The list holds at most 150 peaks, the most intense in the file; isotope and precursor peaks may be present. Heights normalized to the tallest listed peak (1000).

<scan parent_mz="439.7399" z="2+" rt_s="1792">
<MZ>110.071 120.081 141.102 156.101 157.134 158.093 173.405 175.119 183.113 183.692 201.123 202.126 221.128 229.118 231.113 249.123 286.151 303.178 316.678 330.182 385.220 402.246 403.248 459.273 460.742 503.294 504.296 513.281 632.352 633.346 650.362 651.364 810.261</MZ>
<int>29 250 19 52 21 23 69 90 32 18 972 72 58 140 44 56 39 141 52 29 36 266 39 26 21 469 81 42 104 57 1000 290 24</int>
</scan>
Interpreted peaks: 175.119 -> y1 +R, 303.178 -> y3 +GA, 402.246 -> y4 +V, 503.294 -> y5 +T, 650.362 -> y6 +F, 229.118 -> b2 +DI, 158.093 -> y1-17, 286.151 -> y3-17, 385.220 -> y4-17, 632.352 -> y6-18, 316.678 -> y6-18^2, 201.123 -> a2, 221.128 -> int(FT-28), 231.113 -> int(FT-18), 249.123 -> int(FT), 120.081 -> immonium F, 202.126 -> a2 13C, 403.248 -> y4 13C, 504.296 -> y5 13C, 651.364 -> y6 13C
Ranked matches:
1. DIFTVGAR [0.99]
Elemental formula: C39H63N11O12; Explained intensity: 91%; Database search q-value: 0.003; Species: Ferrimicrobium acidiphilum; Neutral mass: 877.465 Da; Stretches of unproven order: D1-I2, G6-A7

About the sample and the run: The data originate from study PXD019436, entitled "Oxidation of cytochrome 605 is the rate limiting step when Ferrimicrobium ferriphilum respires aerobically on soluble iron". The sample under study is from Ferrimicrobium acidiphilum DSM 19497. Sample details: strain: DSM 19497; material: cells. The protein sample was treated with trypsin for digestion. Acquisition details: instrument Orbitrap Fusion, fragmentation HCD.